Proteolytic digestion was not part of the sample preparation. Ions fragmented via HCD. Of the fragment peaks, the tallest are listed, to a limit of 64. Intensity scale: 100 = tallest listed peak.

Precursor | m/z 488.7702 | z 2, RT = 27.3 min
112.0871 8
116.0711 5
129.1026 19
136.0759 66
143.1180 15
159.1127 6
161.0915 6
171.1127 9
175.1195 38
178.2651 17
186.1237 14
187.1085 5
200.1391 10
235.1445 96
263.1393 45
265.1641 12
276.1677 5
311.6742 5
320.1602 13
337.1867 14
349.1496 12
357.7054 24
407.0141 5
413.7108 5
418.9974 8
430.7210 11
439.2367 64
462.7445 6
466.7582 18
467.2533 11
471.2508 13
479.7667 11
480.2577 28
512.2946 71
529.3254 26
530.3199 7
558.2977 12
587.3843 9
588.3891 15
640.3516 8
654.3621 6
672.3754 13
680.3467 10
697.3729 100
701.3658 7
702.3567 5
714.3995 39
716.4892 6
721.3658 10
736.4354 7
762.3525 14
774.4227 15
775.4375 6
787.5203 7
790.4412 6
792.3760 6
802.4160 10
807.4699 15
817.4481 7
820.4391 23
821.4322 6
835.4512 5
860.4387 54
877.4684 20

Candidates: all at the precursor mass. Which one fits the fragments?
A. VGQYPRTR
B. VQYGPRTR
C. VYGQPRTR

Option C, VYGQPRTR. Looking at matched b and y ions, we get 9 for A, 8 for B and 12 for C.

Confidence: very strong
Ions assigned: 697.3729 = y6-NH3+, 235.1445 = a2+, 512.2946 = y4-NH3+, 136.0759 = imm Y, 439.2367 = y7++, 860.4387 = y7-NH3+, 263.1393 = b2+, 714.3995 = y6+, 175.1195 = y1+, 480.2577 = precursor-NH3++, 529.3254 = y4+, 357.7054 = y6++, 877.4684 = y7+, 774.4227 = a7+, 320.1602 = b3+, 265.1641 = y4++, 349.1496 = int. YGQ, 479.7667 = precursor-H2O++, 430.7210 = y7-NH3++, 802.4160 = b7+, 112.0871 = imm R-NH3, 640.3516 = y5-NH3+, 701.3658 = b6+, 276.1677 = y2+